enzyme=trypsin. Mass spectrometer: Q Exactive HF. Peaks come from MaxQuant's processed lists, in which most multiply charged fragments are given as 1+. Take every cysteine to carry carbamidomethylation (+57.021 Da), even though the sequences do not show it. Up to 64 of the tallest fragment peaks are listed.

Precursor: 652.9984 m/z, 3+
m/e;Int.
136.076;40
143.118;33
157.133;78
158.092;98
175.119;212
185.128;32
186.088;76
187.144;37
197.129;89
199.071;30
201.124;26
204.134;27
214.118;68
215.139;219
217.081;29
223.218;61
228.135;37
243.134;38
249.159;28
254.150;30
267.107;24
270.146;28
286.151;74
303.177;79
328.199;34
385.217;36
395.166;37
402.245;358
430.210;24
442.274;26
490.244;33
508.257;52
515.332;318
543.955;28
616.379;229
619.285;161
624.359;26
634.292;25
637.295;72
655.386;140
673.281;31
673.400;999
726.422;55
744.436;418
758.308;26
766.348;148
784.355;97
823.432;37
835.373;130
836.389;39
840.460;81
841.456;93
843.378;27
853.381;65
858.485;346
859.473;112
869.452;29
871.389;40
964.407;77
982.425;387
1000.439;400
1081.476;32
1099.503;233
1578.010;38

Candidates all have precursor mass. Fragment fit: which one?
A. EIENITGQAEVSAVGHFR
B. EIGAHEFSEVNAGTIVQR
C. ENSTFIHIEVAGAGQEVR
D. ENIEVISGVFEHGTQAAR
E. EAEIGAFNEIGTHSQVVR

The answer is B.

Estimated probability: 99%
Peak labels: 175.119 (y1 +R), 303.177 (y2 +Q), 402.245 (y3 +V), 515.332 (y4 +I), 616.379 (y5 +T), 673.400 (y6 +G), 744.436 (y7 +A), 858.485 (y8 +N), 243.134 (b2 +EI), 508.257 (b5 +GAH), 637.295 (b6 +E), 784.355 (b7 +F), 871.389 (b8 +S), 1000.439 (b9 +E), 1099.503 (b10 +V), 158.092 (y1-NH3), 286.151 (y2-NH3), 385.217 (y3-NH3), 655.386 (y6-H2O), 328.199 (y6-H2O²⁺), 726.422 (y7-H2O), 840.460 (y8-H2O), 841.456 (y8-NH3), 490.244 (b5-H2O), 619.285 (b6-H2O), 766.348 (b7-H2O), 853.381 (b8-H2O), 982.425 (b9-H2O), 634.292 (b12-NH3²⁺), 215.139 (a2), 186.088 (int. NA), 199.071 (int. SE-H2O), 214.118 (int. VN), 217.081 (int. SE), 228.135 (int. VQ), 267.107 (int. HE), 395.166 (int. GAHE)